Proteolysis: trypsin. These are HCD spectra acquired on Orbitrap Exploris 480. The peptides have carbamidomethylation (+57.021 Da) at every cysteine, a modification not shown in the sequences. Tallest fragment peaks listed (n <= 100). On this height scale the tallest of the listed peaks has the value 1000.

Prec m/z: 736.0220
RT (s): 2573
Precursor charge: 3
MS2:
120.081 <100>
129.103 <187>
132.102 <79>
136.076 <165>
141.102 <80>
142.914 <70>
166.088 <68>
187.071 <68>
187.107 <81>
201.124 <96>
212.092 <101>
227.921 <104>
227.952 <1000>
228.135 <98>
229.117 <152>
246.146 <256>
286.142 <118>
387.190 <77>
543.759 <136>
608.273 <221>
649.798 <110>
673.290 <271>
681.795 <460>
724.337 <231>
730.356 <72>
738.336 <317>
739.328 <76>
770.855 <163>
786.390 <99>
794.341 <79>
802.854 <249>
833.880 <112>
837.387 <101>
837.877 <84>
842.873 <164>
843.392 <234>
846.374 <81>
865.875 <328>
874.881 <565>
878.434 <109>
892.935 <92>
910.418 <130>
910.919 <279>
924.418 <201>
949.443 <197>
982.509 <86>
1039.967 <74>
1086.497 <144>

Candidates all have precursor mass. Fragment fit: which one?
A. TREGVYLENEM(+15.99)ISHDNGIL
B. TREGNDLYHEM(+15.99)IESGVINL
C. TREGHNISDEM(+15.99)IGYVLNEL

Which one? B, TREGNDLYHEM(+15.99)IESGVINL.

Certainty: firm
Ion assignments:
132.102 y1
136.076 imm(Y)
187.071 internal-EG
228.135 y2-H2O
229.117 y2-NH3
246.146 y2
387.190 internal-IESG
543.759 b9++
608.273 b10++
673.290 b6
681.795 b11++
730.356 precursor-NH3+++
738.336 b12++
786.390 b7
794.341 b13-NH3++
802.854 b13++
846.374 b14++
865.875 b15-H2O++
874.881 b15++
878.434 y16-CH4SO++
910.418 y16++
910.919 y16++ 13C
924.418 b16++
949.443 b8
1086.497 b9